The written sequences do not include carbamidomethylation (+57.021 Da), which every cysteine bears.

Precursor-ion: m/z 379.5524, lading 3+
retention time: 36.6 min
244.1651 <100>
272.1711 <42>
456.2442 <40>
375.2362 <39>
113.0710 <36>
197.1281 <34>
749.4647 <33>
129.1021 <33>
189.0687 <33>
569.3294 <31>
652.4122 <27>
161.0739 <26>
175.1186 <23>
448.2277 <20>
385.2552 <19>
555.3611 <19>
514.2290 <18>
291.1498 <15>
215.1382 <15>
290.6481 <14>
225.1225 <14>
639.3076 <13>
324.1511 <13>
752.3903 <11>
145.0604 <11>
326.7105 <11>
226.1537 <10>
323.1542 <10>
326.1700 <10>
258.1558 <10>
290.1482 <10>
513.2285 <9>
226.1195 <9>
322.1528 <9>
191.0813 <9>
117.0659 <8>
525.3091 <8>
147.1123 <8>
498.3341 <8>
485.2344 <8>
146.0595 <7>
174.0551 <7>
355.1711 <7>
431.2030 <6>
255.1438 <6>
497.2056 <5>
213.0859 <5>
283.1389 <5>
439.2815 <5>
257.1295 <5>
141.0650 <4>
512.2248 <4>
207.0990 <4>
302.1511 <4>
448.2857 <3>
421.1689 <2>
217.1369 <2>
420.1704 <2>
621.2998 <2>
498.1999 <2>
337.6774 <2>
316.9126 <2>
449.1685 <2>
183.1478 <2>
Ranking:
1. SGN(deam)KPPGLLPR	99%
Modifications: deamidation on N3 | Elemental formula: C50H85N15O15 | Calculated monoisotopic mass: 1135.6350 Da | Precursor error: +0.4 ppm | Protein match: Glutathione S-transferase kappa 1 (GSTK1, Q9Y2Q3) | Position in protein: 51-61 | Species: Homo sapiens | Residues whose order the peaks leave open: none
Fragment ions: 272.1711 = y2, 375.2362 = y7++, 749.4647 = y7, 652.4122 = y6, 175.1186 = y1, 385.2552 = y3, 555.3611 = y5, 639.3076 = b7, 752.3903 = b8, 145.0604 = b2, 326.7105 = y6++, 117.0659 = a2, 525.3091 = y10++, 498.3341 = y4, 485.2344 = b5, 255.1438 = y2-NH3, 439.2815 = y8++, 621.2998 = b7-H2O

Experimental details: The sample is from Homo sapiens. The technique used to fragment the peptides was HCD.